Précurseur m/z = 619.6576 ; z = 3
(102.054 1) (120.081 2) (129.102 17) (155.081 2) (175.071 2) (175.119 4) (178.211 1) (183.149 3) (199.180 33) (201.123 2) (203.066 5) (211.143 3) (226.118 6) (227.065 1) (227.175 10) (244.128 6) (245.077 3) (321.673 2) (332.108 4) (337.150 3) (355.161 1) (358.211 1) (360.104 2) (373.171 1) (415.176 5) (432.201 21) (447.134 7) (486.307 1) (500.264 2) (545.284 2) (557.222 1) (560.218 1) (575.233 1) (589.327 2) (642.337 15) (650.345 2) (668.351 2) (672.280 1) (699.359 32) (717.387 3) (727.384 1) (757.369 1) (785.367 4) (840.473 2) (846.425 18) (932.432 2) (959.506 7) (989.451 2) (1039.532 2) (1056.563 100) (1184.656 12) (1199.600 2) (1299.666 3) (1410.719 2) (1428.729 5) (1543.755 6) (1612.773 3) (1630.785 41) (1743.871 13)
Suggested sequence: ILSDEDKPLFGPLPC[Carbamidomethyl]R
Certainty: near certain
Close rivals: none found
Mods: carbamidomethylation on C15 | Molecular formula: C83H133N21O25S | Theoretical neutral mass: 1855.9502 Da | Error: +0.4 ppm | Share of listed intensity explained: 87% | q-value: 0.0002 | Order not shown by the fragments: P14-C15
What each peak is:
E immonium	102.054
F immonium	120.081
internal GP	155.081
internal SD-CO	175.071
y(1)	175.119
internal PL-CO	183.149
a(2)	199.180
internal LS	201.123
internal SD	203.066
internal PL	211.143
internal DE-H2O	227.065
b(2)	227.175
internal DK	244.128
internal DE	245.077
y(5)++	321.673
internal SDE	332.108
internal EDK-H2O	355.161
internal PLF	358.211
internal DED	360.104
internal EDK	373.171
y(3)-NH3	415.176
y(3)	432.201
internal SDED	447.134
internal KPLF	486.307
y(4)	545.284
y(5)	642.337
y(11)++	650.345
y(6)	699.359
y(7)	846.425
y(8)	959.506
y(9)-NH3	1039.532
y(9)	1056.563
y(10)	1184.656
y(12)-H2O	1410.719
y(12)	1428.729
y(13)	1543.755
y(14)-H2O	1612.773
y(14)	1630.785
y(15)	1743.871

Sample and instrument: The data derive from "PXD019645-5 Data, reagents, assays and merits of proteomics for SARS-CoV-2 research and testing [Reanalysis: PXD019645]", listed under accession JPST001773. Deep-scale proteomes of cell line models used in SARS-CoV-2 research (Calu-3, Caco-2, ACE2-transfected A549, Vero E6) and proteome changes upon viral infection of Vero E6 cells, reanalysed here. Digestion enzyme: trypsin. MS used: Orbitrap Fusion Lumos.